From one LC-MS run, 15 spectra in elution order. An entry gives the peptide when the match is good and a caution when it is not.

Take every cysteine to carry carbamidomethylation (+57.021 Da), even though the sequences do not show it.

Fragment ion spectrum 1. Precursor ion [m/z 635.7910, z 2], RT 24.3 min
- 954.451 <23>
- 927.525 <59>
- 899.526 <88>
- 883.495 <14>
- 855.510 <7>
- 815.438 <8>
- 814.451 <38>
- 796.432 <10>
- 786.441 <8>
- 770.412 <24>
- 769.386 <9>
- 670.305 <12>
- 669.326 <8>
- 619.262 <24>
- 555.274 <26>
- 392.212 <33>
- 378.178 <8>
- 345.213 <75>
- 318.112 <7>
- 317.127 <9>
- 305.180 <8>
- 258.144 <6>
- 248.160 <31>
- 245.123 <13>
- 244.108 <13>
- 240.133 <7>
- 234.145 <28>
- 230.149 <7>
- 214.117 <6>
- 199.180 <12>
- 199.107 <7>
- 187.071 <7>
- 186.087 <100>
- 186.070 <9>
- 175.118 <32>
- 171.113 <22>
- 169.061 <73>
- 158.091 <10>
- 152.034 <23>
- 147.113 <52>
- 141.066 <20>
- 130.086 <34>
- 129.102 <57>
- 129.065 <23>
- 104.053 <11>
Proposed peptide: GQMGQVN(+0.98)YSASK
Certainty: 95%
Calculated monoisotopic mass: 1269.5660 Da; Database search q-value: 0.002
Explained peaks: 147.11 = y1, 234.15 = y2, 305.18 = y3, 392.21 = y4, 555.27 = y5, 670.31 = y6, 954.45 = y9, 186.09 = b2, 317.13 = b3, 129.10 = y1-H2O, 130.09 = y1-NH3, 169.06 = b2-NH3, 158.09 = a2, 104.05 = immonium M

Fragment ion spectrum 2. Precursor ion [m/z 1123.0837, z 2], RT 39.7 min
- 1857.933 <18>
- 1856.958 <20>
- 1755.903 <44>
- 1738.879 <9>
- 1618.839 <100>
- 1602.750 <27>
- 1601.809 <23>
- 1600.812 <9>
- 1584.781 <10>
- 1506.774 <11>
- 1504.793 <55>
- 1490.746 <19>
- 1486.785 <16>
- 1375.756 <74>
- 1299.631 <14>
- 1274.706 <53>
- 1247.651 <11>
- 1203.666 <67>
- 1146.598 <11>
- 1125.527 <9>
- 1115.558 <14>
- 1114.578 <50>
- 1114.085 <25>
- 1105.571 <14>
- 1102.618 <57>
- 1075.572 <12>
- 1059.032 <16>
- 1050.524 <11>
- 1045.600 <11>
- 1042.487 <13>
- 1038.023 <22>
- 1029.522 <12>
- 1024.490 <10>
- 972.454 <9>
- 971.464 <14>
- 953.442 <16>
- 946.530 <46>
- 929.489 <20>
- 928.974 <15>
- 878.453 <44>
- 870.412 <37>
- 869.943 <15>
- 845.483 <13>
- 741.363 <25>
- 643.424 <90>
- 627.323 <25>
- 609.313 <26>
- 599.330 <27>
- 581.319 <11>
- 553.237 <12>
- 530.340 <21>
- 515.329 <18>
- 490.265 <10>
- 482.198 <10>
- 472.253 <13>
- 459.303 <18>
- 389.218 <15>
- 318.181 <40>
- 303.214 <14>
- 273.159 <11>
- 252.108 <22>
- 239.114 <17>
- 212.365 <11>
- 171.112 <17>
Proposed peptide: no peptide assigned

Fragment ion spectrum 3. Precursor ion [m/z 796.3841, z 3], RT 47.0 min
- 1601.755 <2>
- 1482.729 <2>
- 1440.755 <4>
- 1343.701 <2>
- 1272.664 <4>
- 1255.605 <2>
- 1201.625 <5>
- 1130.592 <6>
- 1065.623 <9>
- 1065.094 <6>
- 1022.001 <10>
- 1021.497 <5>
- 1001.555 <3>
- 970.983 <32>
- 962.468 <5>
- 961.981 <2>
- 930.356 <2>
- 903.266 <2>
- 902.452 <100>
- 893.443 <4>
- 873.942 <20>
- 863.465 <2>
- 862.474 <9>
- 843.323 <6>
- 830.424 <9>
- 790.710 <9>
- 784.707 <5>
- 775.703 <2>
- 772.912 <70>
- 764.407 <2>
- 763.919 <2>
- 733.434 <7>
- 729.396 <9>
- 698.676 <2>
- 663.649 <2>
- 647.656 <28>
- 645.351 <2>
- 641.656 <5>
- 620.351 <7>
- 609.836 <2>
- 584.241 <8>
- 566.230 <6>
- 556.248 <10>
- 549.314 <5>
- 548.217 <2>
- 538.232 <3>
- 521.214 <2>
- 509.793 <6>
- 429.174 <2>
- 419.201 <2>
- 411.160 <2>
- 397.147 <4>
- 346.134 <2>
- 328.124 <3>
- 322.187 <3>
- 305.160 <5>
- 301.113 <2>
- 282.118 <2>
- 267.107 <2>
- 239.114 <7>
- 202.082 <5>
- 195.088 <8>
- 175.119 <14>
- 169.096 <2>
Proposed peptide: no confident match

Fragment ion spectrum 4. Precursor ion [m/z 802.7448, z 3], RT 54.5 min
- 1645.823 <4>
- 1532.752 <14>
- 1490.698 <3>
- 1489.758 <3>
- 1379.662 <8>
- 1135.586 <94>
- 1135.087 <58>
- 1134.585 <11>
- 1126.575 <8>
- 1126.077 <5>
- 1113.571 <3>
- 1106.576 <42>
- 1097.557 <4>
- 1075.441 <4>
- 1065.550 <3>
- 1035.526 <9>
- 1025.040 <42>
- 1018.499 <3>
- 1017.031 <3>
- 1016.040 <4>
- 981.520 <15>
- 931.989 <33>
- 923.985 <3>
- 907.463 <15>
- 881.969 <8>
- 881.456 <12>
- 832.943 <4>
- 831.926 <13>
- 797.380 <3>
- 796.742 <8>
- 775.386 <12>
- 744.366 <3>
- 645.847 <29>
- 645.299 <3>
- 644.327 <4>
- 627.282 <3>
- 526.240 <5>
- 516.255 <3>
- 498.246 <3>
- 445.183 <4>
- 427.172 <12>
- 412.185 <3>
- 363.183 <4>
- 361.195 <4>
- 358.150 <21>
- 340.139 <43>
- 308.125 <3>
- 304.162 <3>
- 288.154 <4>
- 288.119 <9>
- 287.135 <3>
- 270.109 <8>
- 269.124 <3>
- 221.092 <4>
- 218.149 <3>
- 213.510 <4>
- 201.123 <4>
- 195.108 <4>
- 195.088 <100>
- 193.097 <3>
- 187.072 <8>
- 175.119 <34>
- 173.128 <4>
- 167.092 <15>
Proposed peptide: no reliable match

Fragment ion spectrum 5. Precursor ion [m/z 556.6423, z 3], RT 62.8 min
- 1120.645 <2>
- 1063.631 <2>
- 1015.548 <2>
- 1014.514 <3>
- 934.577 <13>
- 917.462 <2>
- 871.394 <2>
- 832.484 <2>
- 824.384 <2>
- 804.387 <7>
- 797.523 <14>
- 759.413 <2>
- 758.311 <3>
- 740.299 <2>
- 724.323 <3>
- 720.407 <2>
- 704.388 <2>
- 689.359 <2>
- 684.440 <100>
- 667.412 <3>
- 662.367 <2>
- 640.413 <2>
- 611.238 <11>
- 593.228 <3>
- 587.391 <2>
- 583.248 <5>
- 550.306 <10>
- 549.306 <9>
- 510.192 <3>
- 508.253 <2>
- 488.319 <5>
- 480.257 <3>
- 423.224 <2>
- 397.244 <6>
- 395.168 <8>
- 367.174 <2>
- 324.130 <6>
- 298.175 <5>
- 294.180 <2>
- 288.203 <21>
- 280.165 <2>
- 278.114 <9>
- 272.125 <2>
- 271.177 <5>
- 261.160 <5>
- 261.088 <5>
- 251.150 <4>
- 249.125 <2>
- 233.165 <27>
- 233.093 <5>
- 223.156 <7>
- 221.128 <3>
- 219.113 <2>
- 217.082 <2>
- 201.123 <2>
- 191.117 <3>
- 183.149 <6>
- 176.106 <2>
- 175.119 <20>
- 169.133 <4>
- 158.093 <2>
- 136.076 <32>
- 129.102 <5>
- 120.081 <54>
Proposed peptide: unidentified

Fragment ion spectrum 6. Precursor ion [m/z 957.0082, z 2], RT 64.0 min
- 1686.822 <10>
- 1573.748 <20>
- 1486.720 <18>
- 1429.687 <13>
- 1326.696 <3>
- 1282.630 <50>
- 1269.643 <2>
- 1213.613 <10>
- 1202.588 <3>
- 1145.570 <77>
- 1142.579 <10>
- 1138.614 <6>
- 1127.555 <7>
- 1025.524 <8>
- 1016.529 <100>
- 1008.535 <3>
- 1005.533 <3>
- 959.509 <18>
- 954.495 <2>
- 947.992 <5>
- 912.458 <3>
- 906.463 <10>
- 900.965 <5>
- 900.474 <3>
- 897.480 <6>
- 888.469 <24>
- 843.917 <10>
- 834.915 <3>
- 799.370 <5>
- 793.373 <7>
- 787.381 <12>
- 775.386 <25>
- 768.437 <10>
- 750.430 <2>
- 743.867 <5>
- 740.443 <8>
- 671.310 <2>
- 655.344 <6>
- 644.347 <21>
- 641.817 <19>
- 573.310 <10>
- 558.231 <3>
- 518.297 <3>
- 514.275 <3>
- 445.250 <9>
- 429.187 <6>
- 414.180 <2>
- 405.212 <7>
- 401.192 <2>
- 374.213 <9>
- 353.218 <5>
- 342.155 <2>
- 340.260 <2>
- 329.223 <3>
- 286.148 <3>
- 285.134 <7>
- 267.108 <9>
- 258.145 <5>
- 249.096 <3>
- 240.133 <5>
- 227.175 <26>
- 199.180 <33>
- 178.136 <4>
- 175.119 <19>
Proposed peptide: LILSGFHEGALM(+15.99)AQAAHK isolated at M+3
Certainty: 50%
Other candidates: LILSGFHEGALMAQAAH(+15.99)K isolated at M+3 (5%)
Explained peaks (first sequence): 1142.58 = y11, 227.18 = b2, 340.26 = b3, 768.44 = b7, 897.48 = b8, 954.50 = b9, 1025.52 = b10, 1138.61 = b11, 750.43 = b7-H2O, 199.18 = a2, 740.44 = a7

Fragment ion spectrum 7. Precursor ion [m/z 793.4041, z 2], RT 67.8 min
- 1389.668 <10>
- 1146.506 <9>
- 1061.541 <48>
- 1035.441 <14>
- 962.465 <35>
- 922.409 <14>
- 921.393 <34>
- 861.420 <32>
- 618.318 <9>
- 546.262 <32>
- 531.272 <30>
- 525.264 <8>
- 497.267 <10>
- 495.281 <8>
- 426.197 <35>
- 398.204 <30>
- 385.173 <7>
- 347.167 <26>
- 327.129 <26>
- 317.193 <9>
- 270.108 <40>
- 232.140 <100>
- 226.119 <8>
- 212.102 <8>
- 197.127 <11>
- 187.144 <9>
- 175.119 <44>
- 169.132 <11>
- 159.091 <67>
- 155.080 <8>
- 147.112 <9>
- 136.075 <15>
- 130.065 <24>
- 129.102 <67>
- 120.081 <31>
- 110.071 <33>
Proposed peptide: VPGDGVVTGWGTIN(+0.98)GR
Certainty: 99%
Calculated monoisotopic mass: 1584.7896 Da; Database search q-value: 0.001
Explained peaks: 175.12 = y1, 232.14 = y2, 347.17 = y3, 618.32 = y6, 861.42 = y8, 962.47 = y9, 1061.54 = y10, 531.27 = y10^2+, 1389.67 = y14, 197.13 = b2, 426.20 = b5, 525.26 = b6, 169.13 = a2, 398.20 = a5, 497.27 = a6, 155.08 = int(PG), 270.11 = int(PGD), 327.13 = int(PGDG), 159.09 = immonium W

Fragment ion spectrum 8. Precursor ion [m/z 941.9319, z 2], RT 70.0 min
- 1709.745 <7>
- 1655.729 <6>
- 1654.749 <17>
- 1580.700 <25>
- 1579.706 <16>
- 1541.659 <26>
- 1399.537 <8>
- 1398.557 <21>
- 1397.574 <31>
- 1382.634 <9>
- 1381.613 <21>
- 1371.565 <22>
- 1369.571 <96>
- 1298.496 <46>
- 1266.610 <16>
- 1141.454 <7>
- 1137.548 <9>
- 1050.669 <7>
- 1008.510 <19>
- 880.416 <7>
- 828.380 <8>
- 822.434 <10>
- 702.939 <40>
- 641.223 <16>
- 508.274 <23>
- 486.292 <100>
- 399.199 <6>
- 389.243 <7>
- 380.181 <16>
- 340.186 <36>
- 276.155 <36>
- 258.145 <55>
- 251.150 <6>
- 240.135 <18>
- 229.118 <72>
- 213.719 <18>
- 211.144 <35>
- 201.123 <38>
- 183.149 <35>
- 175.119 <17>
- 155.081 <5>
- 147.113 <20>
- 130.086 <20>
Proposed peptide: no confident match

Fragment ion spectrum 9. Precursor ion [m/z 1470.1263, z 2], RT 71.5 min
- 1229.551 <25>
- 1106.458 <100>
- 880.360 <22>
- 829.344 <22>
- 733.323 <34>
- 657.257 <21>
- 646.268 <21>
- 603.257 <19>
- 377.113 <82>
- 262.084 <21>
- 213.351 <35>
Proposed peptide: TCDIKDPSQNINWTCPEGGGGPNYAGM
Certainty: 60%
Explained peaks: 880.36 = y10, 1106.46 = y12, 262.08 = b2, 377.11 = b3, 733.32 = b6

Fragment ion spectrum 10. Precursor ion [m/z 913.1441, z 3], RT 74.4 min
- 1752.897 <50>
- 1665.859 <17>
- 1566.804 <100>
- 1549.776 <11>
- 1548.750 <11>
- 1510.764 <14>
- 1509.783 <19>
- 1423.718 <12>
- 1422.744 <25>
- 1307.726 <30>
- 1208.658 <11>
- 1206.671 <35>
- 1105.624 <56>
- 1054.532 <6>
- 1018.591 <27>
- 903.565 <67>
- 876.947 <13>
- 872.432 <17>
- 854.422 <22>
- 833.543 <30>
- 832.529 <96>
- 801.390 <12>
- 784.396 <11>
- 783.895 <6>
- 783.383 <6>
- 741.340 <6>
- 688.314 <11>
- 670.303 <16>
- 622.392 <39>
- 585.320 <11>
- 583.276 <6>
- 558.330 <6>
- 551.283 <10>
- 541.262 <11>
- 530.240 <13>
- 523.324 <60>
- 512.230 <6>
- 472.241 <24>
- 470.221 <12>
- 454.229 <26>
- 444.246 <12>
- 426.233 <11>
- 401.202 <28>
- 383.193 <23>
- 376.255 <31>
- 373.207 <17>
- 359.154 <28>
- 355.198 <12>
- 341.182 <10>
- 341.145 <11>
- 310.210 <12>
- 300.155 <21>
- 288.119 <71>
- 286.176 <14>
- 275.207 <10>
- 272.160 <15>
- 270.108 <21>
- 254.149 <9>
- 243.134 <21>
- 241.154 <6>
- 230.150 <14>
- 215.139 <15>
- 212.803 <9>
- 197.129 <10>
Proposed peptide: IATGEIESAISVGSDTTSDAPIVFSK(+14.02)K
Certainty: 65%
Other candidates: IATGEIESAISVGSDTTSDAPIVFSKK(+14.02) (5%)
Explained peaks (first sequence): 376.26 = y3, 523.32 = y4, 622.39 = y5, 832.53 = y7, 903.57 = y8, 1018.59 = y9, 1105.62 = y10, 1206.67 = y11, 1307.73 = y12, 1422.74 = y13, 1509.78 = y14, 1566.80 = y15, 783.90 = y15^2+, 1665.86 = y16, 1752.90 = y17, 876.95 = y17^2+, 286.18 = b3, 472.24 = b5, 585.32 = b6, 801.39 = b8, 872.43 = b9, 1549.78 = y15-NH3, 454.23 = b5-H2O, 783.38 = b8-H2O, 854.42 = b9-H2O, 1054.53 = b11-H2O, 444.25 = a5, 215.14 = int(EI-CO), 230.15 = int(SK(+14.02)), 243.13 = int(EI), 254.15 = int(SAI-H2O), 270.11 = int(TGE-H2O), 272.16 = int(SAI), 288.12 = int(TGE), 300.16 = int(GEI), 310.21 = int(PIV), 359.15 = int(ATGE), 401.20 = int(TGEI), 784.40 = y15^2+ M+1

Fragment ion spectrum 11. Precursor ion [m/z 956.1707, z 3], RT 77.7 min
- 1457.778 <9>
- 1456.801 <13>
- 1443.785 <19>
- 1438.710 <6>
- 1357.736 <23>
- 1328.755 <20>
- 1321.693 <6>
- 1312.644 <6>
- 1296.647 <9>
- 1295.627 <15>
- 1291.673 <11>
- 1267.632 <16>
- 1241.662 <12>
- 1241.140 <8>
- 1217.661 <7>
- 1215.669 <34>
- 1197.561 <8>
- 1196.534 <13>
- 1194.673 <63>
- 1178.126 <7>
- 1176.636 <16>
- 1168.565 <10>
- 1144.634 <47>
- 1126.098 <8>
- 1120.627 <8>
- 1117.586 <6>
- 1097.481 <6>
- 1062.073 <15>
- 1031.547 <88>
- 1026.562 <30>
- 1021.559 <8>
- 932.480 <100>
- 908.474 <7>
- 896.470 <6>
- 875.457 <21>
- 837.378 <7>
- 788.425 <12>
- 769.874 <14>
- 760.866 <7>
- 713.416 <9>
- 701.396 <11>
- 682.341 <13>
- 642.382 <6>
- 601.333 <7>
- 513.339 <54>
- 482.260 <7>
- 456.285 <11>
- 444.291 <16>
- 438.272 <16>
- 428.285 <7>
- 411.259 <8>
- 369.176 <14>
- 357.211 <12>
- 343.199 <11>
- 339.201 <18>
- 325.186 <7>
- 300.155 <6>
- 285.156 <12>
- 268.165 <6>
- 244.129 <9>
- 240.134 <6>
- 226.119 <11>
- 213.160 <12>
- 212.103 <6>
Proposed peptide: not identified

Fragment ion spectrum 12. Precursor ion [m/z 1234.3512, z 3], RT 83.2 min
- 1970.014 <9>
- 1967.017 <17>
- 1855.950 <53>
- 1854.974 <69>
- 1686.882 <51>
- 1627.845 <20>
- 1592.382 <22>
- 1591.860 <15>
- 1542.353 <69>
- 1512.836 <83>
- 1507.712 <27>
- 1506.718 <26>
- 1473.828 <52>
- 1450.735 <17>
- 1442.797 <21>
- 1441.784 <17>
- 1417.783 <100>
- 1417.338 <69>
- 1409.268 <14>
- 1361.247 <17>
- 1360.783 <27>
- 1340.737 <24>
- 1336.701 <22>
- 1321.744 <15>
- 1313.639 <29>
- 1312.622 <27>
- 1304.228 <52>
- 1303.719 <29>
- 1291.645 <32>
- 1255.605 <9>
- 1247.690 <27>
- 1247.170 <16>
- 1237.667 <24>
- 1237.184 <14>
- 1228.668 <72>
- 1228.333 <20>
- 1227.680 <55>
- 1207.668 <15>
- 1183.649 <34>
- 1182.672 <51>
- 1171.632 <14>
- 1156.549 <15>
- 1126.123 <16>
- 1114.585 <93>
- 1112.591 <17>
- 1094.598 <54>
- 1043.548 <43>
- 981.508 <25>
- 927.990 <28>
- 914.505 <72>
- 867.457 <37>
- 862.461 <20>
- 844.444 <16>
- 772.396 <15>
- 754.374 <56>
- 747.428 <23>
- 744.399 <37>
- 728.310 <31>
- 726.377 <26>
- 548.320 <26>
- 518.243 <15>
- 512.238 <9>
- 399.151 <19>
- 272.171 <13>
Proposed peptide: LTSSEVHLNILEIRKPEIDATLIAEGIAQQLER isolated at M+1
Certainty: 99%
Calculated monoisotopic mass: 3699.0207 Da; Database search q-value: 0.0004
Explained peaks: 744.40 = y6, 914.51 = y8, 1043.55 = y9, 1114.59 = y10, 1227.68 = y11, 1340.74 = y12, 1441.78 = y13, 1512.84 = y14, 1627.85 = y15, 1967.02 = y18, 1126.12 = y20^2+, 1182.67 = y21^2+, 1247.17 = y22^2+, 1303.72 = y23^2+, 1473.83 = y26^2+, 1542.35 = y27^2+, 518.24 = b5, 754.37 = b7, 867.46 = b8, 981.51 = b9, 1094.60 = b10, 1207.67 = b11, 1336.70 = b12, 1237.18 = b22^2+, 726.38 = y6-H2O, 862.46 = y16-NH3^2+, 1171.63 = b21-H2O^2+, 1228.67 = b22-NH3^2+, 1228.33 = precursor-NH3^3+, 1304.23 = y23^2+ M+1, 1442.80 = y13 M+1

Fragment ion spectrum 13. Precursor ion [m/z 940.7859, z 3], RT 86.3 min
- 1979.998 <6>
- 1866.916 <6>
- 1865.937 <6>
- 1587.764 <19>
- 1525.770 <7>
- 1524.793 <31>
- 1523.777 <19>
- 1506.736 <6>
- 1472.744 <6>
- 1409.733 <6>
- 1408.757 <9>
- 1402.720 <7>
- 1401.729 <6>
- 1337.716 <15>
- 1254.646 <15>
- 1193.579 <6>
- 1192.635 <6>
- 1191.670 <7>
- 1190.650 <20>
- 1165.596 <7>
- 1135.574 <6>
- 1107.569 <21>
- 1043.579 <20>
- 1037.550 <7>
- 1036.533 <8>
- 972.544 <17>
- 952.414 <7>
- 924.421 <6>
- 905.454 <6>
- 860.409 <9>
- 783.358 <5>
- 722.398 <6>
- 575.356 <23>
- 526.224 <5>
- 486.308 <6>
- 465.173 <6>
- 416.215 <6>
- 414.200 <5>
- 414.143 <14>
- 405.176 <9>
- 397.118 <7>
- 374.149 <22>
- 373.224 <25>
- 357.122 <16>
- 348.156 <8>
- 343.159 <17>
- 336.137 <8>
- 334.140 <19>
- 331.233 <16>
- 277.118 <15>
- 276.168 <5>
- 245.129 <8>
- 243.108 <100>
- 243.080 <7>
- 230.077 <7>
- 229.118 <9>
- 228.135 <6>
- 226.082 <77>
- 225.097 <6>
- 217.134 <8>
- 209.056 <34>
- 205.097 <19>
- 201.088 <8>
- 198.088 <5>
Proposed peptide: NQMGFEALDNIDAFFAGKD(+14.02)M(+15.99)PFKLA
Certainty: 30%
Other candidates: NQMGFEALDNIDAFFAGK(+14.02)DM(+15.99)PFKLA (10%)
Explained peaks (first sequence): 331.23 = y3, 575.36 = y5, 722.40 = y6, 1036.53 = y9, 1107.57 = y10, 1254.65 = y11, 1401.73 = y12, 1472.74 = y13, 1587.76 = y14, 243.11 = b2, 374.15 = b3, 972.54 = y9-CH4SO, 1190.65 = y11-CH4SO, 1337.72 = y12-CH4SO, 1408.76 = y13-CH4SO, 1523.78 = y14-CH4SO, 1865.94 = y17-CH4SO, 225.10 = b2-H2O, 226.08 = b2-NH3, 357.12 = b3-NH3, 414.14 = b4-NH3, 201.09 = int(EA), 205.10 = int(GF), 217.13 = int(PF-CO), 228.14 = int(NI), 229.12 = int(LD), 230.08 = int(DN), 245.13 = int(PF), 276.17 = int(FK), 277.12 = int(FE), 334.14 = int(GFE), 336.14 = int(MGF), 343.16 = int(LDN), 348.16 = int(FEA), 373.22 = int(PFK), 405.18 = int(GFEA), 414.20 = int(ALDN), 486.31 = int(PFKL), 1524.79 = y14-CH4SO M+1

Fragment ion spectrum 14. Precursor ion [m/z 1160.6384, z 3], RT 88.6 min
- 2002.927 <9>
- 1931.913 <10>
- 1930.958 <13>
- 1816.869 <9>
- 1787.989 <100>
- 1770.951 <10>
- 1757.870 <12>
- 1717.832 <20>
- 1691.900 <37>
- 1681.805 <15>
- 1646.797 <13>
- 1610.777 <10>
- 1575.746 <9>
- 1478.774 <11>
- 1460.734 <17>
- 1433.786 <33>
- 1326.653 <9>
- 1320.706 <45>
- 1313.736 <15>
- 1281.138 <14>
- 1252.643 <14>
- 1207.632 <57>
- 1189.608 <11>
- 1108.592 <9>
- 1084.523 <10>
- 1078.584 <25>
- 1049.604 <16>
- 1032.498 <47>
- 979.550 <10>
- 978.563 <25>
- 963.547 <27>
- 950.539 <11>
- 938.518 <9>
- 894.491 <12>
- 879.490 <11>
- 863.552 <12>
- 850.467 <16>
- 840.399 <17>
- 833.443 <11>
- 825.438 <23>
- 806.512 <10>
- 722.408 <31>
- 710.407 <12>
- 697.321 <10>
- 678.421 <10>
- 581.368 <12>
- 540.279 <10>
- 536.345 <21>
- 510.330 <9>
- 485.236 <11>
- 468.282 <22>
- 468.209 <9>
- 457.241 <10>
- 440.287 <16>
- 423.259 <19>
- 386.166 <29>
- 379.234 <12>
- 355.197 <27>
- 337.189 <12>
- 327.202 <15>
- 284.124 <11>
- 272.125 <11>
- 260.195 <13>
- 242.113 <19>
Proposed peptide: NAGDVSATNGKPAPISLVPGSLLLEDIQGELYLK
Certainty: 90%
Calculated monoisotopic mass: 3478.8559 Da; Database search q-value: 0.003
Explained peaks: 260.20 = y2, 423.26 = y3, 536.35 = y4, 722.41 = y6, 850.47 = y7, 963.55 = y8, 1078.58 = y9, 1207.63 = y10, 1320.71 = y11, 1433.79 = y12, 1787.99 = y16, 894.49 = y16^2+, 833.44 = y7-NH3, 1189.61 = y10-H2O, 1770.95 = y16-NH3, 242.11 = int(PGS), 272.13 = int(GDV), 355.20 = int(PGSL), 379.23 = int(PAPI), 468.28 = int(PGSLL), 510.33 = int(PISLV), 581.37 = int(PGSLLL)

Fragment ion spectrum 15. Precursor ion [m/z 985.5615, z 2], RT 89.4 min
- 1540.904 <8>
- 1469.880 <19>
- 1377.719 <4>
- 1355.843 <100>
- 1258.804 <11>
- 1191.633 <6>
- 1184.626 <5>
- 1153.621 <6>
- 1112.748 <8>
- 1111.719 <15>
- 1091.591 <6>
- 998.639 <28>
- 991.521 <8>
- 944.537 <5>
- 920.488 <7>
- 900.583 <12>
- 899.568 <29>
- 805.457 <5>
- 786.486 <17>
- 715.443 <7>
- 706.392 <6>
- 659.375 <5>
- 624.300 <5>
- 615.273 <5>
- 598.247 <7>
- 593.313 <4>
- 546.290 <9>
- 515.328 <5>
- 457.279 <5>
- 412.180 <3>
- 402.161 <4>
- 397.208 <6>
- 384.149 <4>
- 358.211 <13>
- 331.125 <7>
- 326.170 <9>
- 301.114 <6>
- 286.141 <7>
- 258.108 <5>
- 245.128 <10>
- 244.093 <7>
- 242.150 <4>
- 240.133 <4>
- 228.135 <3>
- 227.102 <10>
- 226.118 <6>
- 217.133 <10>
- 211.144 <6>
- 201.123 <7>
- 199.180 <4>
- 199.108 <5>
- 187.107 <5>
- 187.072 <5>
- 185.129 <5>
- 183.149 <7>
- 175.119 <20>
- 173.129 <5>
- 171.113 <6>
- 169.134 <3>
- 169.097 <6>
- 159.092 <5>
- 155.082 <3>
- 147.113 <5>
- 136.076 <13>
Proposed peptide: no peptide assigned

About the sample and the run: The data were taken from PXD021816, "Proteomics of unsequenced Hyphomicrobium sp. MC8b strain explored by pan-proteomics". Species: Hyphomicrobium sp. MC8b. Experimental condition: strain: MC8b; material: cells; medium: mineral minimal medium; time: exponential phase; genome: PRJEB40967. Enzymatic digestion was performed using trypsin. The experiment used Q Exactive HF as its mass spectrometer.